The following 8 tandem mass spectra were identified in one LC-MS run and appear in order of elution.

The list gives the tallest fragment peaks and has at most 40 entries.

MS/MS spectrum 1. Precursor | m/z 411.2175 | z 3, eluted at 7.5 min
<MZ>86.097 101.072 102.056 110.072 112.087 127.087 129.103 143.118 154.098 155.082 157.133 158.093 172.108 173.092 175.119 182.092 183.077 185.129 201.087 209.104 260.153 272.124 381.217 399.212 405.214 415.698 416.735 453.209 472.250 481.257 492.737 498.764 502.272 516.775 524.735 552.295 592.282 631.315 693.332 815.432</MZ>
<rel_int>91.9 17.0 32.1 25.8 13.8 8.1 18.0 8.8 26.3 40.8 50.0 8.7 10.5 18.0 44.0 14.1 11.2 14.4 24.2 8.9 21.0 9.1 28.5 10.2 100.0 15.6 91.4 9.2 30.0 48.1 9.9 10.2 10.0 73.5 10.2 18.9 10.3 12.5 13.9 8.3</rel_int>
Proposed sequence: QAAEALESTRR (confidence 99%)
Precursor mass error: -0.8 ppm
Matched intensity: 79%
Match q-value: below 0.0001
Ions assigned:
175.12 y1
260.15 y4²⁺
381.22 y6²⁺
416.74 y7²⁺
481.26 y8²⁺
516.78 y9²⁺
552.30 y10²⁺
158.09 y1-NH3
502.27 y4-NH3
631.32 y5-NH3
815.43 y7-NH3
472.25 y8-H2O²⁺
182.09 b2-H2O
183.08 b2-NH3
453.21 b5-H2O
101.07 a1
172.11 a2
405.21 p-H2O³⁺
157.13 AL-CO internal
173.09 AE-CO internal
185.13 AL internal
201.09 AE internal
272.12 AAE internal
86.10 Imm-L/I
102.06 Imm-E
112.09 Imm-R-NH3

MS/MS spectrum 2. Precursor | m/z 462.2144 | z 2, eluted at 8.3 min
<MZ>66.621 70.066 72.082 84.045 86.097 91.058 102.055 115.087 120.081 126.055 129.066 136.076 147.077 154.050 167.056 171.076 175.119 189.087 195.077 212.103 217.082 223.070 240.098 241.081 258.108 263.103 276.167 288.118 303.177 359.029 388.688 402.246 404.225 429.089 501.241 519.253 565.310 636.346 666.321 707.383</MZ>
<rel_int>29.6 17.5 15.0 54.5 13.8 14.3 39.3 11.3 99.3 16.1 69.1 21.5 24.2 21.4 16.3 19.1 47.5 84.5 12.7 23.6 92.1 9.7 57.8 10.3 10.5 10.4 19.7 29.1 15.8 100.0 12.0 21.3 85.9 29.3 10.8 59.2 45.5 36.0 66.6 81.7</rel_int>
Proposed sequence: EQFDGATR (confidence 99%)
Precursor mass error: -0.2 ppm
Matched intensity: 39%
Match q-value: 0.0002
Ions assigned:
175.12 y1
276.17 y2
404.23 y4
519.25 y5
666.32 y6
258.11 b2
501.24 y5-H2O
388.69 y7-H2O²⁺
240.10 b2-H2O
241.08 b2-NH3
102.06 a1
84.05 Imm-E-H2O
120.08 Imm-F

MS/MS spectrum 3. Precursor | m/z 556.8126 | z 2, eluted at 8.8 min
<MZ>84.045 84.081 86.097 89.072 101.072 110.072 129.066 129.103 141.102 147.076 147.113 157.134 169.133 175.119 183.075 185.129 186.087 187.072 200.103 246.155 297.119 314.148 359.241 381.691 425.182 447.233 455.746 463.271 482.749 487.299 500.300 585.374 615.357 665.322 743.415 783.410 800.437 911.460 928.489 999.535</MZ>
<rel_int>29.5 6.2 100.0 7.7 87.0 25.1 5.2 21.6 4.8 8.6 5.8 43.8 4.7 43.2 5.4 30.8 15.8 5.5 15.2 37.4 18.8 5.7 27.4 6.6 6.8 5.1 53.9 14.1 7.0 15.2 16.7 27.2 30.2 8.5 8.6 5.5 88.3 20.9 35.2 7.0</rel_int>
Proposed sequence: LAQGQQQLAR (confidence 99%)
Precursor mass error: +0.8 ppm
Matched intensity: 69%
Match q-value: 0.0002
Ions assigned:
175.12 y1
246.16 y2
359.24 y3
487.30 y4
615.36 y5
743.42 y6
800.44 y7
928.49 y8
999.54 y9
185.13 b2
783.41 y7-NH3
157.13 a2
186.09 QG internal
200.10 AQ internal
314.15 QGQ internal
84.05 Imm-Q-NH3
86.10 Imm-L/I
101.07 Imm-Q

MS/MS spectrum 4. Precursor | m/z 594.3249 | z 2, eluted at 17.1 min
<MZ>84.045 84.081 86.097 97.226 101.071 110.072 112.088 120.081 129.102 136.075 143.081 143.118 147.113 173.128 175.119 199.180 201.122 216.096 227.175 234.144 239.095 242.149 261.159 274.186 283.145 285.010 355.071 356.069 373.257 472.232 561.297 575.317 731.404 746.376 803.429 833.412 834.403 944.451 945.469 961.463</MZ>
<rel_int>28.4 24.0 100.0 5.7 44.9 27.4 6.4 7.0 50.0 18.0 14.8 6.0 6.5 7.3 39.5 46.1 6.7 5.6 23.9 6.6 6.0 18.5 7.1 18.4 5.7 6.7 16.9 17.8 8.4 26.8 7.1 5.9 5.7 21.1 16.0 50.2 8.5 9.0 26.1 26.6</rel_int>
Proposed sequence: ILQVLDAEMR (confidence 90%)
Precursor mass error: -2.3 ppm
Matched intensity: 54%
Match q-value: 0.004
Ions assigned:
175.12 y1
833.41 y7
961.46 y8
227.18 b2
944.45 y8-NH3
472.23 y8-H2O²⁺
199.18 a2
242.15 LQ internal
84.05 Imm-E-H2O
86.10 Imm-L/I
101.07 Imm-Q
112.09 Imm-R-NH3

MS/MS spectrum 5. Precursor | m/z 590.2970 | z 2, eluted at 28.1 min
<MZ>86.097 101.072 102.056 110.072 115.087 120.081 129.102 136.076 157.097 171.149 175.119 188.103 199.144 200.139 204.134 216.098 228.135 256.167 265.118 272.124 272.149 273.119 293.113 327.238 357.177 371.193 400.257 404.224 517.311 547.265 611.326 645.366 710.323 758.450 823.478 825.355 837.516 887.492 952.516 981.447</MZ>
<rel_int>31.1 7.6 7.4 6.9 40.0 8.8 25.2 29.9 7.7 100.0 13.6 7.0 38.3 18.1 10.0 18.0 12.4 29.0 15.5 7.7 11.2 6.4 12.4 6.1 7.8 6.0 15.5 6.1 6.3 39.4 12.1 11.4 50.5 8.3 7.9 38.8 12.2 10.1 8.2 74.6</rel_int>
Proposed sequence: VVGVDYPMSGR (confidence 99%)
Precursor mass error: +3.4 ppm
Matched intensity: 59%
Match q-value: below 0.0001
Ions assigned:
175.12 y1
547.27 y5
710.32 y6
825.36 y7
981.45 y9
199.14 b2
256.17 b3
171.15 a2
129.10 VG-CO internal
157.10 VG internal
272.12 GVD internal
371.19 VGVD internal
136.08 Imm-Y
Another precursor seems to contribute: YEELQITAGR (2+, m/z 590.30): b2 293.11, y4 404.22, y5 517.31, y6 645.37, y7 758.45, y8 887.49

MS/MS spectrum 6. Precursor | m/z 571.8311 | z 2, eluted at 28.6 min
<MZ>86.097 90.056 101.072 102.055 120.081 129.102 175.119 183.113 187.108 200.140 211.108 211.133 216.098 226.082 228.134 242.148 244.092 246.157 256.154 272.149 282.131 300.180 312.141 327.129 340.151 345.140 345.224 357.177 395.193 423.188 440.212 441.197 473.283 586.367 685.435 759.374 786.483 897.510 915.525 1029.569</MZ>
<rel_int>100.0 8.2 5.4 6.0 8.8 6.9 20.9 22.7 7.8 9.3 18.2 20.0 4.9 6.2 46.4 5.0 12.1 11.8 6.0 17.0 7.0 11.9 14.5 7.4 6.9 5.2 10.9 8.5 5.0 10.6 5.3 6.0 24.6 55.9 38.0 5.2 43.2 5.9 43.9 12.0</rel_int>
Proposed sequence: LNETVIQVAR (confidence 99%)
Precursor mass error: +1.9 ppm
Matched intensity: 77%
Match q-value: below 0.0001
Ions assigned:
175.12 y1
246.16 y2
345.22 y3
473.28 y4
586.37 y5
685.44 y6
786.48 y7
915.53 y8
1029.57 y9
228.13 b2
357.18 b3
897.51 b8
211.11 b2-NH3
340.15 b3-NH3
440.21 b4-H2O
441.20 b4-NH3
200.14 a2
216.10 NE-CO internal
226.08 NE-H2O internal
242.15 IQ internal
244.09 NE internal
327.13 NET-H2O internal
345.14 NET internal
86.10 Imm-L/I
101.07 Imm-Q
102.06 Imm-E

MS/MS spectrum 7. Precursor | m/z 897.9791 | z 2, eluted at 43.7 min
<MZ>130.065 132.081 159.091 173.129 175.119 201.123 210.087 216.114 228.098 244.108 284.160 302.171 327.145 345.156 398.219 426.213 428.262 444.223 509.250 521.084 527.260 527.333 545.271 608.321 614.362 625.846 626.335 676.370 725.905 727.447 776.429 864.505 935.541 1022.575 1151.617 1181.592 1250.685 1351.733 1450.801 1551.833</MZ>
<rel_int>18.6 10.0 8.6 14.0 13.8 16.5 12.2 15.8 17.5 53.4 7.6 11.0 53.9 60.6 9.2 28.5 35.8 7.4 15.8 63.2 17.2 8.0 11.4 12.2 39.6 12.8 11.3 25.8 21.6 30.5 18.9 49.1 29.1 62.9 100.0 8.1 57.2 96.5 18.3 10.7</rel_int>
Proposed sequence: GWTVTVESAHLSVGPVR (confidence 99%)
Precursor mass error: +0.7 ppm
Matched intensity: 85%
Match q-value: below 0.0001
Ions assigned:
175.12 y1
428.26 y4
527.33 y5
614.36 y6
727.45 y7
864.51 y8
935.54 y9
1022.58 y10
1151.62 y11
1250.69 y12
625.85 y12²⁺
1351.73 y13
676.37 y13²⁺
1450.80 y14
725.91 y14²⁺
776.43 y15²⁺
244.11 b2
345.16 b3
444.22 b4
545.27 b5
1181.59 b11
327.15 b3-H2O
426.21 b4-H2O
527.26 b5-H2O
626.34 b6-H2O
216.11 a2
173.13 TV-CO internal
201.12 TV internal
284.16 TVT-H2O internal
302.17 TVT internal
159.09 Imm-W

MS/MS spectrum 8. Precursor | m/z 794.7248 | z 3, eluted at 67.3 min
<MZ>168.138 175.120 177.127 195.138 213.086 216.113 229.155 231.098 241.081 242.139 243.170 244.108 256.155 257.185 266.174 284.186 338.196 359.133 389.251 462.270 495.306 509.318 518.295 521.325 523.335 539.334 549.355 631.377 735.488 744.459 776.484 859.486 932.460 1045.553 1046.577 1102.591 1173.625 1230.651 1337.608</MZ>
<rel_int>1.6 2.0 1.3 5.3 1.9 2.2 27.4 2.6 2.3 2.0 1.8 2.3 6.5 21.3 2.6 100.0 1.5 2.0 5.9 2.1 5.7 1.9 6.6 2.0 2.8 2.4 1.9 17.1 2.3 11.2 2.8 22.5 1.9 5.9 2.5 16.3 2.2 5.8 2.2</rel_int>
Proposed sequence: EEETKYGLMAGAGWDILETLR (confidence 99%)
Precursor mass error: -2.0 ppm
Matched intensity: 32%
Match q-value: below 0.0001
Ions assigned:
175.12 y1
389.25 y3
518.30 y4
631.38 y5
744.46 y6
859.49 y7
1102.59 y9
1173.63 y10
1230.65 y11
1337.61 b13
241.08 b2-H2O
231.10 a2
359.13 GWD internal
462.27 KYGL internal

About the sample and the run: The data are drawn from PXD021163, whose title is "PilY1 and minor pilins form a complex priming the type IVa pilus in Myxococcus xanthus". The sample originates from Myxococcus xanthus DK 1622. Experimental condition: strain: DK1622 derivative. Enzyme: trypsin. The instrument used was Q Exactive.